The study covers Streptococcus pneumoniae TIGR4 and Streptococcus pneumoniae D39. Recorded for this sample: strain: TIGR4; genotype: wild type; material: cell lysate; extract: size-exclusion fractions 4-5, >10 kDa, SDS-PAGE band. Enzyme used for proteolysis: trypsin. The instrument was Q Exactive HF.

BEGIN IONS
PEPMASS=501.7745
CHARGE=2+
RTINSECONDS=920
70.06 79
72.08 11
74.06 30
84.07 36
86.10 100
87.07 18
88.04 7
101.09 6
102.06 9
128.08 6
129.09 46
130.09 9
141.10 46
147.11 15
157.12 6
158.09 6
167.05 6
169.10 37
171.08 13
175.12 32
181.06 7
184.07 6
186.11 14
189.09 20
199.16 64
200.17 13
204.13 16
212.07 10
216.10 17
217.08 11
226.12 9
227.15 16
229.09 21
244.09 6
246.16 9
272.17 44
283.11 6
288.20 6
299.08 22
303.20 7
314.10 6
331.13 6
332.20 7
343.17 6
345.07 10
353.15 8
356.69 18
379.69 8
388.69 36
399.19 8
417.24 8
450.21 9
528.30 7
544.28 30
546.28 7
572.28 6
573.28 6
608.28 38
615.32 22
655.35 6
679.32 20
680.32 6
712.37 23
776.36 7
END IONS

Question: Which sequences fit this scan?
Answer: IIPAGTGM[Oxidation]AR
Reliability: high, 99%

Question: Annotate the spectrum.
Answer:
70.06,immonium P
74.06,immonium T
86.10,immonium L/I
158.09,y1-NH3
175.12,y1
216.10,GTG internal
226.12,PAG internal
246.16,y2
356.69,y8-CH4SO 2+
388.69,y8 2+
450.21,y4
544.28,y6-CH4SO
608.28,y6
615.32,y7-CH4SO
679.32,y7
712.37,y8-CH4SO

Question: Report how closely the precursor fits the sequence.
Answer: m/z (calc) = 501.7737; error = +1.6 ppm.